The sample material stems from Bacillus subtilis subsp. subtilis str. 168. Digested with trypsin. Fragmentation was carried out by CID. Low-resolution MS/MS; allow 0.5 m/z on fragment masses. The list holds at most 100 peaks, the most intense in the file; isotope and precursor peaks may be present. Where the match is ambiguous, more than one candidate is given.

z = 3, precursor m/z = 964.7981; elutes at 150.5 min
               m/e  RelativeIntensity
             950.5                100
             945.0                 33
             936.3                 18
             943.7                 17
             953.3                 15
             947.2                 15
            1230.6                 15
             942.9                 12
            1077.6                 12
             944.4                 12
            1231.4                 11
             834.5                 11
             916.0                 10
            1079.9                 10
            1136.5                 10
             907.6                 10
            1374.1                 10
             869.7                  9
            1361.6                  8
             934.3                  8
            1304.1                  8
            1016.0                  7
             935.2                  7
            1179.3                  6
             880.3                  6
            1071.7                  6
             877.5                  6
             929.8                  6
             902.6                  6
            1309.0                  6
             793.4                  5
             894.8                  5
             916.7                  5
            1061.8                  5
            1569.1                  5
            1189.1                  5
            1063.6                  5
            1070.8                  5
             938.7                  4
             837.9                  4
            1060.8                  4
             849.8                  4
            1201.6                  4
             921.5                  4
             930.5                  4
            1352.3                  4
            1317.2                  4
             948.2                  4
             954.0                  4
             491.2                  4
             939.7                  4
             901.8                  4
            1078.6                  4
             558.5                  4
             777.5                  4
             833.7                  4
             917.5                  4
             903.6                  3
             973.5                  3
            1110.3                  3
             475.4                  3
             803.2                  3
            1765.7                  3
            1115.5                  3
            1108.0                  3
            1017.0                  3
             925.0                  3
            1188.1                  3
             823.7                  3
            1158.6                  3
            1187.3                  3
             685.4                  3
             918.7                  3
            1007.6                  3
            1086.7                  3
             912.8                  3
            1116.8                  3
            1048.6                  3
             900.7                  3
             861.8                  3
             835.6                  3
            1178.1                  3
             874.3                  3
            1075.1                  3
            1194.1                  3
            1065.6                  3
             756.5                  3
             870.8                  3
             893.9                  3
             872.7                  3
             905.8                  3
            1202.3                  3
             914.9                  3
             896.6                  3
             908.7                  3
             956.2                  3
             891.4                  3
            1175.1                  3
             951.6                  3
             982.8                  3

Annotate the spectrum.
y9 (1115.5) | y10 +D (1230.6) | y18++ (1079.9) | y19++ +I (1136.5) | y20++ +M (1201.6) | y22+++ +FG (869.7) | y23++ +D (1361.6) | b4 (491.2) | b9 (1048.6) | b16++ (953.3) | b22++ (1317.2) | b23++ +L (1374.1) | y16-NH3++ (950.5) | b16-H2O++ (944.4) | y10 isotope (1231.4)

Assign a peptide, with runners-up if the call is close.
[+43.0058]-QDFGMIQNAFIRVVDQSNHEEMLK
Estimated confidence: 0.85
Next best: none

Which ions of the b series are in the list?
b4, b9, b16, b22 and b23.

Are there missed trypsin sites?
1 missed, following R12.

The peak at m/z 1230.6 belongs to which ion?
The ion at m/z 1230.6 is y10, corresponding to the last 10 residues (DQSNHEEMLK), charge 1+.

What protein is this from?
Stress response protein SCP2 (yceC, P81100), residues 129 to 152.